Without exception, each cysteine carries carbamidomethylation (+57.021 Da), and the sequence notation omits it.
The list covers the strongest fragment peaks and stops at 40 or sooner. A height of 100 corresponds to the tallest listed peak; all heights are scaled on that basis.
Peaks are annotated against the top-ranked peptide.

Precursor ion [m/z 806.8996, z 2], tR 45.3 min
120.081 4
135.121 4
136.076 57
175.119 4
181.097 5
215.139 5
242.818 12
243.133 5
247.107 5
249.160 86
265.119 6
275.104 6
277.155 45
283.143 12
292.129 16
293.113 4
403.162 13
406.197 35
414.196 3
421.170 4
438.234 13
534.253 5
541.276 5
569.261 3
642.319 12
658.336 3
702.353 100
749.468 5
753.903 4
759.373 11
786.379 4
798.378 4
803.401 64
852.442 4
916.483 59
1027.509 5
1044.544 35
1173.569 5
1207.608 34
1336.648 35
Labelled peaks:
- 175.119: y1
- 702.353: y6
- 803.401: y7
- 916.483: y8
- 1044.544: y9
- 1207.608: y10
- 1336.648: y11
- 277.155: b2
- 406.197: b3
- 569.261: b4
- 786.379: y7-NH3
- 1027.509: y9-NH3
- 249.160: a2
- 215.139: internal LT
- 243.133: internal IE
- 265.119: internal EY-CO
- 275.104: internal EY-H2O
- 292.129: internal YQ
- 293.113: internal EY
- 403.162: internal EYQ-H2O
- 414.196: internal TPTN
- 421.170: internal EYQ
- 534.253: internal IEYQ
- 136.076: immonium Y
Candidates, best first:
1. YIEYQLTPTNTNR (prob. 99%)
Modified residues: none | Chemical formula: C71H109N19O24 | Calculated monoisotopic mass: 1611.7893 Da | Error: -2.9 ppm | Protein's organism: Homo sapiens | Precursor neutral mass: 1611.785 Da

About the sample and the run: The sample is from Homo sapiens. The peptide ions were fragmented by HCD.